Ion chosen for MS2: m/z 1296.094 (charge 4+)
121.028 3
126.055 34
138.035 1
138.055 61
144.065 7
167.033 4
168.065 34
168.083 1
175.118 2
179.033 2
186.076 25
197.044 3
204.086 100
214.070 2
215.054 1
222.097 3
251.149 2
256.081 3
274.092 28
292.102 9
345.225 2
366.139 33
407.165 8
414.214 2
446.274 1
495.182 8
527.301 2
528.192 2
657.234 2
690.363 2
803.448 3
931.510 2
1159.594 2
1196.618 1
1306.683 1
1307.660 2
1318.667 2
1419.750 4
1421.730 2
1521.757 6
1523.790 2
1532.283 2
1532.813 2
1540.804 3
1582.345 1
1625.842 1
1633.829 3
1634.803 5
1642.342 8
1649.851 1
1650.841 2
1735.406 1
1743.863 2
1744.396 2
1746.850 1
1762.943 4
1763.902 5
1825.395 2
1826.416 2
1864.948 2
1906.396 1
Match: IHYLYLQNNFITELPVESFQNATGLR carrying about 2101 Da of N-glycan of unsettled composition
Posterior probability: 90%
Peak assignments: oxonium HexNAc at 204.086, oxonium HexNAc fragment at 138.055, oxonium HexNAc-2H2O at 168.065, oxonium HexHexNAc at 366.139, oxonium NeuAc-H2O at 274.092, oxonium HexNAc-H2O at 186.076, oxonium NeuAc at 292.102, Y1^2+ at 1642.342, oxonium HexNAc fragment at 144.065, b14 at 1762.943, b11 at 1419.750, b6 at 803.448, Y0^2+ at 1540.804, b5 at 690.363, y1 at 175.118, b2 at 251.149, b3 at 414.214, b7 at 931.510, Y2^2+ at 1743.863, y3 at 345.225, y12 at 1318.667, b9 at 1159.594, b4 at 527.301, oxonium HexHexNAcNeuAc at 657.234, oxonium Hex2HexNAc at 528.192, y4 at 446.274, b10 at 1306.683, b13 at 1649.851

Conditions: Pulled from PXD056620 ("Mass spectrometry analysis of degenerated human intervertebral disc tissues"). Organism: Homo sapiens. The sample: material: intervertebral disc; clinical group: degenerative disc disease. Digestion protease: trypsin. Recorded with HCD fragmentation (instrument: Q Exactive HF).